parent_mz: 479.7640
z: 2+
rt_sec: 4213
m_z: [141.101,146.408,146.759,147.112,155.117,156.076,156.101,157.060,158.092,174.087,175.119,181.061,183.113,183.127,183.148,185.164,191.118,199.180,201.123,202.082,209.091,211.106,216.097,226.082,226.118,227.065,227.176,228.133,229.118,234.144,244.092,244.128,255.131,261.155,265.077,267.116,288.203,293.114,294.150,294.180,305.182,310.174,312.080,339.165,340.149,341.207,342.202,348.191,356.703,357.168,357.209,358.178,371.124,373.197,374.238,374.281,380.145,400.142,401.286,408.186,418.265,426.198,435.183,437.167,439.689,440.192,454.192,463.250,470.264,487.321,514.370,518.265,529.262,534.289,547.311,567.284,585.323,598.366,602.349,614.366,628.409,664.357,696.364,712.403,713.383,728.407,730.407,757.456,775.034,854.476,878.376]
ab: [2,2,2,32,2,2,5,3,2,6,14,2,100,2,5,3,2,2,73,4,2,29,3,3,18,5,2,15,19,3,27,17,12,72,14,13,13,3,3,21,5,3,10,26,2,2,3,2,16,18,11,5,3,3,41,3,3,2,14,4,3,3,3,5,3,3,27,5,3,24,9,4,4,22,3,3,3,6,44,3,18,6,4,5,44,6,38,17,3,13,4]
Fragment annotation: 147.112 -> y1+; 199.180 -> int LL-CO; 201.123 -> a2+; 211.106 -> b2-H2O+; 216.097 -> int QD-CO; 227.176 -> int LL; 228.133 -> int VQ; 229.118 -> b2+; 244.092 -> int QD; 244.128 -> y2-NH3+; 261.155 -> y2+; 339.165 -> b3-H2O+; 340.149 -> b3-NH3+; 342.202 -> int DLL; 356.703 -> y6-H2O++; 357.209 -> y3-NH3+; 374.238 -> y3+; 454.192 -> b4-H2O+; 487.321 -> y4+; 585.323 -> y5-NH3+; 602.349 -> y5+; 712.403 -> y6-H2O+; 713.383 -> y6-NH3+; 730.407 -> y6+
Peptide call: EVQDLLNK
Estimated confidence: 99%
Other possibilities: none close
Modified residues: none
Elemental formula: C41H71N11O15
Monoisotopic mass: 957.5131 Da
Precursor error: +0.4 ppm
Intensity explained: 54%
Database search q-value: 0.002
Measured neutral mass: 957.513 Da
Order not shown by the fragments: E1-V2

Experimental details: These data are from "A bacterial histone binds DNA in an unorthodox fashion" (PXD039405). Sample conditions: organism: Bdellovibrio bacteriovorus; material: cells; extract: whole cell extract; method: Q Exactive, HCD, 120 min gradient. Protease used: trypsin. Fragmentation method: HCD.